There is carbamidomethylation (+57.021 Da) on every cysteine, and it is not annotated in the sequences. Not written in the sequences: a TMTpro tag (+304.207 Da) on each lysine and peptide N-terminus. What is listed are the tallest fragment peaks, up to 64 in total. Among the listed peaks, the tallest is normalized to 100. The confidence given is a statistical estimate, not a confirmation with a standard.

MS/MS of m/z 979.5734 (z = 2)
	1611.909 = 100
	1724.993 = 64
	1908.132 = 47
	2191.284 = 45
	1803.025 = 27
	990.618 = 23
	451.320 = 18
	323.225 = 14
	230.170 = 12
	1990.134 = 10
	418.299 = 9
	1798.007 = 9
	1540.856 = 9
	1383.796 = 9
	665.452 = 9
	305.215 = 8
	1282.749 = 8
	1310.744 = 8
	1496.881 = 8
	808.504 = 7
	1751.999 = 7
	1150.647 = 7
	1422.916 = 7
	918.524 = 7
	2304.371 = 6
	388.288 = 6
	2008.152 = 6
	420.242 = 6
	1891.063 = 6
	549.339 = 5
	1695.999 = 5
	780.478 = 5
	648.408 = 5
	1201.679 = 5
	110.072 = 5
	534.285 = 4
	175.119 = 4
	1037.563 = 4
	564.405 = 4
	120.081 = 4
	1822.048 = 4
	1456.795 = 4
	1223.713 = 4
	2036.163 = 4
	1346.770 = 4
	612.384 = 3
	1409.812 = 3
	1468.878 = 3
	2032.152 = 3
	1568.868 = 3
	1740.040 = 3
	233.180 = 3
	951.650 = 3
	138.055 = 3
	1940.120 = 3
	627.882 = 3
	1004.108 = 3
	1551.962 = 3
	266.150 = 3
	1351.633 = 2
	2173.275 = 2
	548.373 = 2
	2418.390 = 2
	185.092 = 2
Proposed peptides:
1) LMVSGSSALPVPVLQR, probability 0.90
Theoretical neutral mass: 1957.1355 Da | Mass error: -1.7 ppm | Explained intensity: 13% | Cleavages seen: 8 of 15 | Protein match: Malonate--CoA ligase ACSF3, mitochondrial (ACSF3, A0A9F5MUZ1) | Location: 359-374 | Observed mass: 1957.132 Da | Stretches of unproven order: G5-A8, P10-V11, P12-Q15
Matched peaks:
y(1)	175.119
y(5)	612.384
y(7)	808.504
y(12)	1223.713
y(13)	1310.744
y(14)	1409.812
y(15)	1540.856
b(1)	418.299
b(2)	549.339
b(3)	648.408
b(8)	1037.563
b(9)	1150.647
b(11)	1346.770
cleaved tag	305.215

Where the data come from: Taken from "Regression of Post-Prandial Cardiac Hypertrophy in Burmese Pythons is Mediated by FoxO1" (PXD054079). Origin (species): Python bivittatus. The protein sample was treated with trypsin for digestion. Instrument = Q Exactive HF-X. These are deconvoluted peaks, so an ion of higher charge, the precursor included, can appear at its 1+ m/z.